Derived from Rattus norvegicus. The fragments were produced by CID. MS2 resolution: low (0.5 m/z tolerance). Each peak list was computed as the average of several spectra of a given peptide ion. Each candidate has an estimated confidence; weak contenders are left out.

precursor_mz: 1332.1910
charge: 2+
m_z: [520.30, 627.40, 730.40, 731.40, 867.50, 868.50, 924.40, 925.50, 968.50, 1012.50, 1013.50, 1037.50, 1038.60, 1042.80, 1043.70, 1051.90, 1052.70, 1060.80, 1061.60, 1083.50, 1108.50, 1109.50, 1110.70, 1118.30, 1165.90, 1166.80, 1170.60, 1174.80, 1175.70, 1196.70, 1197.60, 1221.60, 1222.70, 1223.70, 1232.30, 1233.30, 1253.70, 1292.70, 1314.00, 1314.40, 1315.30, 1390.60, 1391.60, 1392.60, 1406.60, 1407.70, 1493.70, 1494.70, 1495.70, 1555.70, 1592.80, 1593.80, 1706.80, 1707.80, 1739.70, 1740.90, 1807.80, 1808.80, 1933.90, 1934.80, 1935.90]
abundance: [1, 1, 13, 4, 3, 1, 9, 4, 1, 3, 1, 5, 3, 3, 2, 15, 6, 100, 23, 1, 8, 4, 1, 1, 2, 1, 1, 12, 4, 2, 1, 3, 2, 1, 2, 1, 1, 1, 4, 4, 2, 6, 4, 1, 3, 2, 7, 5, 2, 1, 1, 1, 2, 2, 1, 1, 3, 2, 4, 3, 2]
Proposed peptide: SLDLDPSKTNVSGGAIALGHPLGGSGSR
Match probability: 99%
PTMs: none | Formula: C112H187N35O40 | Calculated mass: 2662.3675 Da | Protein match: 3-ketoacyl-CoA thiolase, mitochondrial (Acaa2, P13437) | Organism: Rattus norvegicus
Fragment ions: 730.40 -> y8, 867.50 -> y9 +H, 924.40 -> y10 +G, 1037.50 -> y11 +L, 1108.50 -> y12 +A, 1221.60 -> y13 +I, 1406.60 -> y16 +GGA, 1493.70 -> y17 +S, 1706.80 -> y19 +NV, 1807.80 -> y20 +T, 1012.50 -> y22++ +SK, 1060.80 -> y23++ +P, 1174.80 -> y25++ +LD, 1555.70 -> b16, 1933.90 -> b20, 1051.90 -> y23-H2O++ or y23-NH3++, 731.40 -> y8 M+1, 868.50 -> y9 M+1, 925.50 -> y10 M+1, 1038.60 -> y11 M+1, 1109.50 -> y12 M+1, 1222.70 -> y13 M+1, 1407.70 -> y16 M+1, 1494.70 -> y17 M+1, 1707.80 -> y19 M+1, 1808.80 -> y20 M+1, 1934.80 -> b20 M+1